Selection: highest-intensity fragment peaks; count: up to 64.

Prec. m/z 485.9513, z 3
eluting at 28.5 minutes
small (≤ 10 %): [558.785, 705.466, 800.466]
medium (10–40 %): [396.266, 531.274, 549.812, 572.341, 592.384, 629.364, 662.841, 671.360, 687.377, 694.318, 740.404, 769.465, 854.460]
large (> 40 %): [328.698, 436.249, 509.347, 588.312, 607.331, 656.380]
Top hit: KPAVIM(ox)IVGVNGGGK
Match confidence: 90%
Mods: oxidation on M6
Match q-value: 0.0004
Ion assignments: b(6)(2+) = 328.698; b(4) = 396.266; b(5) = 509.347; y(7) = 588.312; b(6)-64 = 592.384; y(13)-17(2+) = 607.331; b(6) = 656.380; y(8) = 687.377; b(7)-64 = 705.466; b(7) = 769.465; y(9) = 800.466

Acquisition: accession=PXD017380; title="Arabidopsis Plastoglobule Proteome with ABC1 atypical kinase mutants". The sample originates from Arabidopsis thaliana. Recorded for this sample: strain: Col-0; time: 2.5 weeks growth; medium: soil, 16 hour photoperiod. The peptides result from digestion with trypsin. Acquisition instrument: Q Exactive.